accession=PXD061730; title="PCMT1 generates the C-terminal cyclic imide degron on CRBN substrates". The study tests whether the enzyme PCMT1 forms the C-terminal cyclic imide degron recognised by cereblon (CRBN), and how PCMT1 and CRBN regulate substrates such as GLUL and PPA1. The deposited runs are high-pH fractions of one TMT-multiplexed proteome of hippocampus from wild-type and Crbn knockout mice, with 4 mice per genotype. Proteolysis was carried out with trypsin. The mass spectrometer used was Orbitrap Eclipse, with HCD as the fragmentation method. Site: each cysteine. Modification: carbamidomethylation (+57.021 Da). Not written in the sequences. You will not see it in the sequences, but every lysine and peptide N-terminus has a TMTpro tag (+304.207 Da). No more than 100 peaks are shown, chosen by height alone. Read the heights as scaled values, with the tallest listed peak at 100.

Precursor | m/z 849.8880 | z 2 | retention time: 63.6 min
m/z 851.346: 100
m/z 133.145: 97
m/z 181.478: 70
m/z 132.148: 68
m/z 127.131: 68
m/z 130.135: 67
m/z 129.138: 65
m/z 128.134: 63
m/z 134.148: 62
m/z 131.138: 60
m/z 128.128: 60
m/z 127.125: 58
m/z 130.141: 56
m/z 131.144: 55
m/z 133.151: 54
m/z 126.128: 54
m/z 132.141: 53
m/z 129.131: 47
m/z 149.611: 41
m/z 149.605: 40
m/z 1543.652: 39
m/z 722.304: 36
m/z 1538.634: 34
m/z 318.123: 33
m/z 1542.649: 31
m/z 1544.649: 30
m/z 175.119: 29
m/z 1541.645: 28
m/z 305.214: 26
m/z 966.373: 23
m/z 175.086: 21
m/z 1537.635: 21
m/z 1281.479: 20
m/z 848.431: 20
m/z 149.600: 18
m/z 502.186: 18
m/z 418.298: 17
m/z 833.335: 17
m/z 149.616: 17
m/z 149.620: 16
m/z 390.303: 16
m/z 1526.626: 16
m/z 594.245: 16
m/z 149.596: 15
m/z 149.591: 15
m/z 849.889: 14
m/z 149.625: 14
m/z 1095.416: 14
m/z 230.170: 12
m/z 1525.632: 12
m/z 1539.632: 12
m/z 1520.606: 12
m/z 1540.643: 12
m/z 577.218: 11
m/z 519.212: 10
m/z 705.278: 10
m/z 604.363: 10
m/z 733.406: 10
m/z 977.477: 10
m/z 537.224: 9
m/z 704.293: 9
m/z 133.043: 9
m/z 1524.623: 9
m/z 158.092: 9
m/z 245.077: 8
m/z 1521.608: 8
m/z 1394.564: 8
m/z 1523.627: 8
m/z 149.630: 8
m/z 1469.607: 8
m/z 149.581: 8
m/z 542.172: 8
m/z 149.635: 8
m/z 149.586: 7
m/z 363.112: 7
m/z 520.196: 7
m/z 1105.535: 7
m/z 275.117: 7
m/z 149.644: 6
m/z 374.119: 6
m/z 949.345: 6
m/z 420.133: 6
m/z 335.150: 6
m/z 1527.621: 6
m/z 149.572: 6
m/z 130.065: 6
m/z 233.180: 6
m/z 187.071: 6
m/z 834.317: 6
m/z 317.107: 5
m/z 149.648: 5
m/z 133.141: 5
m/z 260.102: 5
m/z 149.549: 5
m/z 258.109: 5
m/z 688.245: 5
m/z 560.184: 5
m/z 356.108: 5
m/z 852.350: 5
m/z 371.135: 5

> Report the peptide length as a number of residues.
It contains 11 residues.

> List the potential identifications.
LGEEDEQGW[Oxidation]CR
Assignment confidence: good

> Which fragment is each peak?
reporter = 133.145 | reporter = 132.148 | reporter = 127.131 | reporter = 130.135 | reporter = 129.138 | reporter = 128.134 | reporter = 134.148 | reporter = 131.138 | reporter = 128.128 | reporter = 127.125 | reporter = 130.141 | reporter = 131.144 | reporter = 133.151 | reporter = 126.128 | reporter = 132.141 | reporter = 129.131 | y_5 = 722.304 | y_2-17 = 318.123 | y_1 = 175.119 | tag ion = 305.214 | y_7 = 966.373 | y_10 = 1281.479 | b_1 = 418.298 | y_6-18 = 833.335 | a_1 = 390.303 | y_4 = 594.245 | p^2 = 849.889 | y_8 = 1095.416 | y_4-17 = 577.218 | y_3-18 = 519.212 | y_5-17 = 705.278 | b_3 = 604.363 | b_4 = 733.406 | b_6 = 977.477 | y_3 = 537.224 | C(cam) immonium = 133.043 | y_1-17 = 158.092 | y_3-17 = 520.196 | b_7 = 1105.535 | internal EED = 374.119 | y_7-17 = 949.345 | internal GW[Oxidation]C = 420.133 | y_2 = 335.150 | y_6-17 = 834.317 | reporter = 133.141 | internal EED-18 = 356.108

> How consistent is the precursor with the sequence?
Against the calculated m/z of 849.8893, the error is -1.5 ppm.

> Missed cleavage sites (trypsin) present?
No, none.